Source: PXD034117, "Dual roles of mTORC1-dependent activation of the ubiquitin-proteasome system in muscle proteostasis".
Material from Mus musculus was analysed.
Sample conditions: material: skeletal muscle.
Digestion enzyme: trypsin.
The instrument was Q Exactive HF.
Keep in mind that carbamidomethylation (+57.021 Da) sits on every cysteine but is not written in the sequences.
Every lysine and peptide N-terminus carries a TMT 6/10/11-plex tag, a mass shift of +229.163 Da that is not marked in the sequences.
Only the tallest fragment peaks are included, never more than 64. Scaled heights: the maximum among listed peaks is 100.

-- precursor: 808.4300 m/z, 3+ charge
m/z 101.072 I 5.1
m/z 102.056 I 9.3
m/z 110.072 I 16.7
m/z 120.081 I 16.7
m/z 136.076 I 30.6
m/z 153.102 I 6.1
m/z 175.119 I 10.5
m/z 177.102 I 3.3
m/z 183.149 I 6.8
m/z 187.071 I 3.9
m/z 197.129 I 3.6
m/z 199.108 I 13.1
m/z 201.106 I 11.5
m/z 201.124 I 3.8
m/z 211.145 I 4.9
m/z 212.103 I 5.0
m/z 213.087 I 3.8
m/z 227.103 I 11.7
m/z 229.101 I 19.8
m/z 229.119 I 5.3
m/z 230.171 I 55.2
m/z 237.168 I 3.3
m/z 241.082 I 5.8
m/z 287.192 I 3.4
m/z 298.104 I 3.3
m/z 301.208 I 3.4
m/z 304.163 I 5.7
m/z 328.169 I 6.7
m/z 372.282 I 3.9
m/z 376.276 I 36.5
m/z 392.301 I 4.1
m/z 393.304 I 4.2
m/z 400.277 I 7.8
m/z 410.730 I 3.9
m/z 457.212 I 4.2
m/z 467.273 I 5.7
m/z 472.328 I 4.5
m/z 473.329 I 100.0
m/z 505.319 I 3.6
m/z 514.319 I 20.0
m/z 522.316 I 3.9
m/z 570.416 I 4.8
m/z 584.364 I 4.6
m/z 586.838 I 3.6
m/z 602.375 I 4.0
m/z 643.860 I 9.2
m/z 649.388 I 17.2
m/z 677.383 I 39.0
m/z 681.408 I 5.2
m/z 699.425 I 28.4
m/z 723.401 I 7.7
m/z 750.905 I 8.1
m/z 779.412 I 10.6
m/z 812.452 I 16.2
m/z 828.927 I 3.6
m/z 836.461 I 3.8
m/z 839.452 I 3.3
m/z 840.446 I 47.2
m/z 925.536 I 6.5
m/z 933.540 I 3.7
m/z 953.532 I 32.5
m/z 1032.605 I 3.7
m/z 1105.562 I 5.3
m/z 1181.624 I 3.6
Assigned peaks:
y1+ +K	376.276
y2+ +P	473.329
y2++	237.168
y3+ +E	602.375
y4+ +P	699.425
b1+ +G	287.192
b2+ +L	400.277
b3+ +N	514.319
b4+ +Y	677.383
b5+ +Y	840.446
b6+ +L	953.532
b8+ +PM	1181.624
y3-H2O+	584.364
y4-H2O+	681.408
a2+	372.282
a4+	649.388
a5+	812.452
a6+	925.536
internal-LP-CO	183.149
internal-EG	187.071
internal-EP-CO	199.108
internal-PM-CO	201.106
internal-VE-CO	201.124
internal-LP	211.145
internal-EP	227.103
internal-PM	229.101
internal-VE	229.119
internal-PMV	328.169
internal-PMVE	457.212
imm(E)	102.056
imm(Y)	136.076
cleaved tag	230.171
Best match: GLNYYLPMVEEGEPEPK, 0.99
Calculated mass: 2422.2496 Da; Mass error: +7.7 ppm; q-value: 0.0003; Protein match: Spectrin alpha chain, erythrocytic 1 (Spta1, P08032); Residues: 2298-2314; Organism: Mus musculus; Neutral mass: 2422.268 Da; Order not shown by the fragments: P7-M8, V9-E13